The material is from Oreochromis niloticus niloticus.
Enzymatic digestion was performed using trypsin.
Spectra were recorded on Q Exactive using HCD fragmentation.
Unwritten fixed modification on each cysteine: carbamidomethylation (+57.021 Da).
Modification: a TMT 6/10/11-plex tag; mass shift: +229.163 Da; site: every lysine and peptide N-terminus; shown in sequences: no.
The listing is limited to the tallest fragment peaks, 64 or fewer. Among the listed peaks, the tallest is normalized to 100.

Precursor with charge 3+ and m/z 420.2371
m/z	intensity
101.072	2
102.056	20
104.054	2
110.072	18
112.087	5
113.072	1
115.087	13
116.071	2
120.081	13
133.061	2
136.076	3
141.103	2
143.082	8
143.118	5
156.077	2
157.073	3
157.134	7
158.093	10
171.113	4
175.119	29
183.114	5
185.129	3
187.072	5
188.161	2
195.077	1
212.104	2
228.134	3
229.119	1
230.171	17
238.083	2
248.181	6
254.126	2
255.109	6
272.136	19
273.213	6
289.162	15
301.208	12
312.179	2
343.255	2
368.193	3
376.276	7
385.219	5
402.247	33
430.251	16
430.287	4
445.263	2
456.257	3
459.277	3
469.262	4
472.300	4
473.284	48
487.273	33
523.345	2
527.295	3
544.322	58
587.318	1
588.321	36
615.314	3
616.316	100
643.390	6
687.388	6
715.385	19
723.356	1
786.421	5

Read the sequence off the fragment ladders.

The precursor has m/z 420.2371 and charge 3+, which gives a neutral mass of 1257.689 Da.

From the C-terminus, the y series, with water plus one proton (19.018) as its origin:
y1 175.119: +156.101 = R
y2 289.162: +114.043 = N
y3 402.247: +113.085 = L/I
y4 473.284: +71.037 = A
y5 544.322: +71.038 = A
y6 643.390: +99.068 = V
Interval from the last y ion to the full peptide (MH+): 615.31 = a gap that this step does not resolve

b ladder from the N-terminus, baseline proton = 1.007:
b1 301.208: +300.201 = A with the terminal +229.16
b2 430.251: +129.043 = E
b3 487.273: +57.022 = G
b4 616.316: +129.043 = E
b5 715.385: +99.069 = V
b6 786.421: +71.036 = A

Answer: the peptide is AEGEVAALNR, with calculated mass 1257.688 Da. The ladders do not distinguish L from I.

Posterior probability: 99%
Identified fragments:
| m/z | ion |
|---|---|
| 102.056 | imm E |
| 112.087 | imm R-17 |
| 115.087 | internal AA-28 |
| 143.082 | internal AA |
| 143.118 | internal VA-28 |
| 157.134 | internal AL-28 |
| 158.093 | y1-17 |
| 171.113 | internal VA |
| 175.119 | y1 |
| 185.129 | internal AL |
| 187.072 | internal EG |
| 228.134 | internal LN |
| 229.119 | internal EV |
| 230.171 | intact tag |
| 272.136 | y2-17 |
| 273.213 | a1 |
| 289.162 | y2 |
| 301.208 | b1 |
| 385.219 | y3-17 |
| 402.247 | y3 |
| 430.251 | b2 |
| 456.257 | y4-17 |
| 459.277 | a3 |
| 469.262 | b3-18 |
| 473.284 | y4 |
| 487.273 | b3 |
| 527.295 | y5-17 |
| 544.322 | y5 |
| 588.321 | a4 |
| 616.316 | b4 |
| 643.390 | y6 |
| 687.388 | a5 |
| 715.385 | b5 |
| 786.421 | b6 |